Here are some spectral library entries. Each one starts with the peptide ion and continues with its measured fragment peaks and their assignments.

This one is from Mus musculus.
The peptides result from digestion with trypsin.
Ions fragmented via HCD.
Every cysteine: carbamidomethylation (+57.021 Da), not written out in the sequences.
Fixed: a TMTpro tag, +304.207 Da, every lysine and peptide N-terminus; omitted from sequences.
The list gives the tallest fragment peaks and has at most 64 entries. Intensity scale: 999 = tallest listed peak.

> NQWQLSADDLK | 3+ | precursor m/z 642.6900
136.076 277
159.077 65 internal-SA
159.092 769 imm(W)
175.090 35
187.086 73
201.123 49 internal-LS
207.113 68
230.170 62
274.104 48 internal-SAD
284.103 37
298.119 67
301.130 69
302.099 38 internal-ADD
305.214 91 intact tag
315.145 73 internal-QW
344.691 132
353.204 63
358.688 95
367.202 172
374.702 60
388.288 62
389.131 63 internal-SADD
419.258 107 b1
431.231 110
431.723 82
433.274 139
436.284 49
450.318 49
451.321 999 y1
487.774 60
497.244 118
497.745 161
502.214 36
519.321 44 a2
547.317 717 b2
562.317 301
564.405 260 y2
566.348 401
679.432 206 y3
705.401 82 a3
729.411 346
732.396 99
733.395 355 b3
748.396 118
750.421 35
794.459 341 y4
800.449 266
833.459 47 a4
861.455 498 b4
862.440 576
865.498 178 y5
931.489 60
932.491 62
934.518 43 y6-H2O
952.528 240 y6
966.488 36
974.539 141 b5
993.479 200
994.482 258
1061.572 39 b6
1065.612 106 y7
1125.523 53
1196.560 47
1362.666 59 b9
Assignment confidence: secure, 99%

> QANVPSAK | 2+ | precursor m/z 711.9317
140.192 23
140.303 36
178.166 26
230.170 137
232.177 58
233.180 103
305.214 149 intact tag
388.236 21
388.288 41
405.279 66 a1
433.274 353 b1
451.320 193 y1
476.315 19 a2
504.311 103 b2
522.358 49 y2
545.308 38
547.317 91
548.374 368
590.359 34 a3
609.389 53 y3
618.354 414 b3
632.408 43
635.406 203
660.400 127
677.428 17
688.432 38 y4-H2O
689.380 22
689.427 171 a4
702.929 82 parent-H2O++
703.420 229 parent-NH3++
706.442 999 y4
717.421 636 b4
746.436 45
760.465 39
763.465 64
788.460 226
805.512 98 y5
831.505 19
847.498 30
857.484 36
875.492 257
876.550 56
901.508 52 b6
919.555 88 y6
954.532 25 b7-H2O
972.540 80 b7
973.557 19 y7-NH3
990.593 203 y7
1030.547 20
1101.625 21
1118.646 66
1190.685 85
1193.693 101
1243.704 42
1244.702 94
1247.709 40
1250.713 29
1260.732 188
1261.725 620
1262.723 814
1264.732 254
1265.731 297
1267.741 225
1291.721 19
Assignment confidence: secure, 99%

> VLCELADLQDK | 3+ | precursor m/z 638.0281
122.844 22
185.128 24 internal-LA
187.072 12 internal-AD
199.071 74
201.123 87 internal-DL-CO
226.164 14 y1++
227.066 24
229.119 28 internal-DL
230.170 23
233.180 14
242.150 41 internal-LQ
244.093 27 internal-QD
254.149 13
290.080 58 internal-CE
293.698 20
300.156 74 internal-LAD
305.214 58 intact tag
338.701 69 y3-H2O++
347.706 25 y3++
354.130 12
357.176 13 internal-DLQ
358.219 78
376.288 22 a1
388.289 30
403.164 30 internal-LCE
403.724 80
404.283 195 b1
411.188 12
437.264 12
450.318 24
451.320 347 y1
460.267 49
495.783 17
517.367 277 b2
538.250 22
548.336 23 y2-H2O
564.404 15
565.344 22
566.347 601 y2
586.389 91
649.403 13 a3
676.397 54 y3-H2O
677.390 236
693.403 17
694.406 461 y3
711.471 20
715.434 18
778.444 48 a4
782.508 13
790.466 12 y4-NH3
805.439 35
806.440 999 b4
807.493 71 y4
891.530 22 a5
905.493 38 y5-NH3
919.525 178 b5
922.517 125 y5
990.561 114 b6
993.555 55 y6
1087.581 17 b7-H2O
1104.587 15
1105.589 471 b7
1105.695 13
1218.676 27 b8
Assignment confidence: secure, 99%